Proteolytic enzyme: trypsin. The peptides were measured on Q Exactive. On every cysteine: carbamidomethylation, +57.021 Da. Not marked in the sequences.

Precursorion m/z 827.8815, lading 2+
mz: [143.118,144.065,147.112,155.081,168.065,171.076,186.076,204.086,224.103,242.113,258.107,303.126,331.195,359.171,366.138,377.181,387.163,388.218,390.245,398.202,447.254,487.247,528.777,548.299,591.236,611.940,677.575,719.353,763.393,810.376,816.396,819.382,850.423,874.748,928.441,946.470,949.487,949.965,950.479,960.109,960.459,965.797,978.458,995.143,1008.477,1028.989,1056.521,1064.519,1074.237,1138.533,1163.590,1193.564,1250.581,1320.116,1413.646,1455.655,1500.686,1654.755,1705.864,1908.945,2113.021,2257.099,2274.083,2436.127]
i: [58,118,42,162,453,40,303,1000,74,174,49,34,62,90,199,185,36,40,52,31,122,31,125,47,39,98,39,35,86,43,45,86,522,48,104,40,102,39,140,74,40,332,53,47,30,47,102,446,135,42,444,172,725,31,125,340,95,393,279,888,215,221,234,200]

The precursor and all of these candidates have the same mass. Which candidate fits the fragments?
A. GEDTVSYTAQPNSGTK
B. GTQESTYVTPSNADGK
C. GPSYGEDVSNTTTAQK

C: GPSYGEDVSNTTTAQK.

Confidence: confident
Assigned peaks: 147.11 = y1, 447.25 = y4, 548.30 = y5, 763.39 = y7, 850.42 = y8, 949.49 = y9, 1064.52 = y10, 1193.56 = y11, 1250.58 = y12, 1413.65 = y13, 1500.69 = y14, 155.08 = b2, 242.11 = b3, 591.24 = b6, 224.10 = b3-H2O, 387.16 = b4-H2O, 1654.76 = parent, 303.13 = int SNT